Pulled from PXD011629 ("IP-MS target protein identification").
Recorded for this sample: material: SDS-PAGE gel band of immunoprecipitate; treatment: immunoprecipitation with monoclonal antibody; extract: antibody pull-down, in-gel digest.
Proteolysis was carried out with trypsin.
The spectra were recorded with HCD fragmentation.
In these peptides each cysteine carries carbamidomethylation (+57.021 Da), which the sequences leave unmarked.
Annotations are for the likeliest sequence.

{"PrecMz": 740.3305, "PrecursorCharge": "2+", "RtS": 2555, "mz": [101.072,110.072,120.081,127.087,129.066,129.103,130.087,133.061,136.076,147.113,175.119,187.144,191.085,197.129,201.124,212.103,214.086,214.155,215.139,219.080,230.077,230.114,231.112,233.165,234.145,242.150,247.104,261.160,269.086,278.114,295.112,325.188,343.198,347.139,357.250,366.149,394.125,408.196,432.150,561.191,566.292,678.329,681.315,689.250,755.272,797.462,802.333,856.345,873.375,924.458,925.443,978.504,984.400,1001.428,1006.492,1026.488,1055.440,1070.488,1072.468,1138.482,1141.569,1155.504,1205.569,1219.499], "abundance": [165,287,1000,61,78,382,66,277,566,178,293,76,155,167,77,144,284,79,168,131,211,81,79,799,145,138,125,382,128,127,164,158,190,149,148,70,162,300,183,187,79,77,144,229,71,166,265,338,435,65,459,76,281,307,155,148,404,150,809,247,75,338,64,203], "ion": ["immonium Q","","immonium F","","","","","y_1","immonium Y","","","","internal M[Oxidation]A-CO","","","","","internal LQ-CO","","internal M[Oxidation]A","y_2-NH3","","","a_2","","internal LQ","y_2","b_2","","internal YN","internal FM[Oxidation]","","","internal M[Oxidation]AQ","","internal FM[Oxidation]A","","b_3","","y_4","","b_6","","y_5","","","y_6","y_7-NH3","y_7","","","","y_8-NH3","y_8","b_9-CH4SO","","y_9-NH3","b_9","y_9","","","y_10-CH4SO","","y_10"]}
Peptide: LFM[Oxidation]AQALQEYNN, carrying a sodium ion in place of a proton (+21.982 Da) at an undetermined site 0.90
Precursor neutral mass: 1478.646 Da